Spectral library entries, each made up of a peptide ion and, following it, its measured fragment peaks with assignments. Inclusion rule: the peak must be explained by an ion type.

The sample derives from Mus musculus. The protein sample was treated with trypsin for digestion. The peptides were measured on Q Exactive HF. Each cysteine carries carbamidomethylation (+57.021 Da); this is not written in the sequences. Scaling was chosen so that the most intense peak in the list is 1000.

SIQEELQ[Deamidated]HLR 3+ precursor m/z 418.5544
101.072 [33] imm Q
102.056 [102] imm E
110.072 [50] imm H
173.129 [1000] a2
175.119 [225] y1
201.124 [112] b2
288.203 [110] y2
389.714 [54] y6-H2O++
425.263 [179] y3
454.235 [53] y7-H2O++
518.264 [348] y8-H2O++
518.758 [267] y8-NH3++
554.303 [161] y4
667.390 [61] y5
796.430 [149] y6
Chance of being right: 0.99

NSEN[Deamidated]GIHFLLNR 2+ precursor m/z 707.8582
102.055 [156] imm E
110.072 [259] imm H
120.081 [265] imm F
143.118 [230] internal-GI-CO
171.113 [229] internal-GI
174.087 [288] a2
175.118 [274] y1
202.082 [280] b2
289.162 [159] y2
331.125 [82] b3
400.232 [384] y6++
402.246 [226] y3
485.285 [290] y8++
515.332 [273] y4
598.313 [89] y10-H2O++
650.834 [183] y11++
662.398 [558] y5
698.850 [241] precursor-H2O++
699.347 [258] precursor-NH3++
753.313 [172] b7
799.457 [1000] y6
969.563 [260] y8
1084.590 [356] y9
1213.625 [196] y10
Chance of being right: 0.99

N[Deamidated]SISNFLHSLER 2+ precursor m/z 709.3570
102.055 [74] imm E
110.072 [83] imm H
120.081 [274] imm F
173.129 [99] internal-SI-CO
175.119 [290] y1
201.123 [96] internal-SI
203.066 [89] b2
288.155 [62] a3
298.140 [247] b3-H2O
304.161 [63] y2
316.149 [58] b3
349.148 [63] internal-SNF
385.172 [60] b4-H2O
417.245 [64] y3
504.277 [744] y4
508.273 [61] y8++
551.785 [516] y9++
608.329 [323] y10++
641.337 [938] y5
647.262 [71] b6-NH3
651.843 [187] y11++
700.352 [96] precursor-H2O++
700.846 [461] precursor-NH3++
754.420 [698] y6
901.490 [409] y7
914.439 [60] b8
1015.536 [451] y8
1085.536 [74] y9-NH3
1102.563 [1000] y9
Chance of being right: 0.99